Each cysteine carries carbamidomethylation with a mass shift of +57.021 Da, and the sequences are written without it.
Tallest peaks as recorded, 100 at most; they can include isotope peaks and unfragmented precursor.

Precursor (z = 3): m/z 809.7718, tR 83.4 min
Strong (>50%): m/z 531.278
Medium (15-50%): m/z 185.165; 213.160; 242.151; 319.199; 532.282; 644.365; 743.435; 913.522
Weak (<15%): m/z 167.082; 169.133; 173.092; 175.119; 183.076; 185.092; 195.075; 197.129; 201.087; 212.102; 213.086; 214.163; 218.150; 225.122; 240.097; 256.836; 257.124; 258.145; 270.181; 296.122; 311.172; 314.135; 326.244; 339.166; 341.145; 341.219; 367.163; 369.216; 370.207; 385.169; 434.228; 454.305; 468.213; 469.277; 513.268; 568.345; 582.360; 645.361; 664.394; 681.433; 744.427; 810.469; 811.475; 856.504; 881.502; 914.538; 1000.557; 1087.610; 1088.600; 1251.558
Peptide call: IVIQQVEAEQTTSSGLVIPDTAK, probability 0.99
Modified residues: none
Bond coverage: 17 of 22
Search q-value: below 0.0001
Measured neutral mass: 2426.294 Da
Residues the ladder does not order: I1-V2, E7-A8, E9-Q10, A22-K23
Ions assigned:
531.28  y5
213.16  b2
185.17  a2
644.37  y6
532.28  y5 13C
319.20  y3
242.15  IQ internal
743.44  y7
913.52  y9
201.09  EA internal
213.09  PD internal
314.14  PDT internal
582.36  b5
370.21  IQQ internal
1000.56  y10
185.09  PD-CO internal
257.12  QQ internal
341.22  VIQ internal
513.27  y5-H2O
326.24  b3
258.15  SGL internal
1087.61  y11
173.09  TA internal
218.15  y2
645.36  y13^2
681.43  b6
454.31  b4
469.28  VIQQ internal
881.50  b8
296.12  PDT-H2O internal
664.39  b6-NH3
270.18  GLV internal
214.16  b2 13C
183.08  EA-H2O internal
434.23  y4
856.50  y8

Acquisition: Taxon: Microbacterium sp. LEw-1055. Recorded for this sample: strain: Viu22. Digestion: trypsin. The instrument used was Q Exactive HF.